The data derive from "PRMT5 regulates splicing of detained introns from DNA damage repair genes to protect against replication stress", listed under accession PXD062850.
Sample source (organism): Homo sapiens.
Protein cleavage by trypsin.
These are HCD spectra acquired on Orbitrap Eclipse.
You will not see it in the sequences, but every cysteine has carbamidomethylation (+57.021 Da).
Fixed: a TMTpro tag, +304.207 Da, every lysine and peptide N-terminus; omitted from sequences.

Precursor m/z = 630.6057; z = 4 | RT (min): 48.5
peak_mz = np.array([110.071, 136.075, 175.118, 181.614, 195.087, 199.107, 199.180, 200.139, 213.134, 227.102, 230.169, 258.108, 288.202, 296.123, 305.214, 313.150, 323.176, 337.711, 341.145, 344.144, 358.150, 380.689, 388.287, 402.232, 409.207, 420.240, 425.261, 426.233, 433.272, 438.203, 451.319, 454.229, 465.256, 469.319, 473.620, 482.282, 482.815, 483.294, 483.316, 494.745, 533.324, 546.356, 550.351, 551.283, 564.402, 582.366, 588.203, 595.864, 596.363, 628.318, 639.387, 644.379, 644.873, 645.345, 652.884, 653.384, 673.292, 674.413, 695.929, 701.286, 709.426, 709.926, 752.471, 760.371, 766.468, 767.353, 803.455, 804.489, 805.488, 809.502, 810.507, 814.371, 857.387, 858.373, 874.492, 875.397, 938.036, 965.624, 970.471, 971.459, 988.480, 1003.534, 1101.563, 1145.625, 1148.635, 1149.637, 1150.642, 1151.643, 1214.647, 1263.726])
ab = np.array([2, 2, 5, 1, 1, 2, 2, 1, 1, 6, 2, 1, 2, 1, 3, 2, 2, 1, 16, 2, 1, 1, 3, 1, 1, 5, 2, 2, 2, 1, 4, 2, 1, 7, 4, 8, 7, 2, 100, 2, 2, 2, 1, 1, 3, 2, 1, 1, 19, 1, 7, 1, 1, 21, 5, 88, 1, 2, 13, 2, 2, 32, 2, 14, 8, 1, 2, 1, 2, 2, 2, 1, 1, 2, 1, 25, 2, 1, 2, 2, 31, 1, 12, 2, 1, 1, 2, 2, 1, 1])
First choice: DLKPENILLDDYGHIR
Chance of being right: 0.99
Mods: only the fixed ones; Precursor error: -4.1 ppm; Share of listed intensity explained: 80%; Bond coverage: 14 of 15; Neutral mass: 2518.394 Da
Fragment matches:
| m/z | ion |
|---|---|
| 175.118 | y1 |
| 288.202 | y2 |
| 425.261 | y3 |
| 213.134 | y3++ |
| 482.282 | y4 |
| 645.345 | y5 |
| 323.176 | y5++ |
| 760.371 | y6 |
| 380.689 | y6++ |
| 875.397 | y7 |
| 438.203 | y7++ |
| 988.480 | y8 |
| 494.745 | y8++ |
| 1101.563 | y9 |
| 551.283 | y9++ |
| 1214.647 | y10 |
| 420.240 | b1 |
| 533.324 | b2 |
| 965.624 | b3 |
| 483.316 | b3++ |
| 596.363 | b5++ |
| 653.384 | b6++ |
| 709.926 | b7++ |
| 766.468 | b8++ |
| 938.036 | b11++ |
| 465.256 | y4-NH3 |
| 628.318 | y5-NH3 |
| 857.387 | y7-H2O |
| 858.373 | y7-NH3 |
| 970.471 | y8-H2O |
| 971.459 | y8-NH3 |
| 644.379 | b6-H2O++ |
| 644.873 | b6-NH3++ |
| 195.087 | internal GH |
| 199.107 | internal PE-CO |
| 227.102 | internal PE |
| 341.145 | internal PEN |
| 344.144 | internal LDD |
| 358.150 | internal YGH |
| 454.229 | internal PENI |
| 110.071 | immonium H |
| 136.075 | immonium Y |
| 305.214 | intact tag |